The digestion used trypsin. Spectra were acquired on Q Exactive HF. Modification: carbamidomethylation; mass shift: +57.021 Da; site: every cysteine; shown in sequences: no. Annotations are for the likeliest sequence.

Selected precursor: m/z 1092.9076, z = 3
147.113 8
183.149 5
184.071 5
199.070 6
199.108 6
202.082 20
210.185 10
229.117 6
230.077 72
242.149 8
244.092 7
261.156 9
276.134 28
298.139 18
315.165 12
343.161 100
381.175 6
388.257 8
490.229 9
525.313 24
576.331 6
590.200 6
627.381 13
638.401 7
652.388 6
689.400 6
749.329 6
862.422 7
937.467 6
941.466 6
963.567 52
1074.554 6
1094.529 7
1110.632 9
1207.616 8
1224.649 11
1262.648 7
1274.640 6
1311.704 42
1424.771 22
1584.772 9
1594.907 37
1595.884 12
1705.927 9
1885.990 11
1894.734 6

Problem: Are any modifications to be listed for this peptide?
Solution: None.

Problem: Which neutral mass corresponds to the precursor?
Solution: Multiplying (m/z − 1.00728) by 3 gives a neutral mass of 3275.701 Da.

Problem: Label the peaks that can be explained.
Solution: 147.11 y1, 202.08 a2, 229.12 DL internal, 230.08 b2, 242.15 LQ internal, 276.13 FQ internal, 315.17 a3, 343.16 b3, 388.26 y3, 490.23 b4, 525.31 y4, 638.40 y5, 689.40 PDIIHL internal, 749.33 b6, 862.42 b7, 963.57 y8, 1110.63 y9, 1311.70 y11, 1424.77 y12, 1594.91 y14, 1705.93 y15-NH3, 1885.99 y16

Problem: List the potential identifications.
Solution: NDLFQMLDTLSLYQGLLSNFPDIIHLQK
Match probability: 99%
Alternative assignments: n/a

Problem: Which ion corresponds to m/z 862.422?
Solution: At m/z 862.422 the ion is b7, which denotes the first 7 residues (NDLFQML), charge 1+.

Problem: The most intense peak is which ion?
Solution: The ion observed at m/z 343.161 is b3. It represents the first 3 residues (NDL), charge 1+.

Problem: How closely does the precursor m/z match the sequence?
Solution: Using the theoretical m/z of 1092.9040, one obtains an error of +3.3 ppm.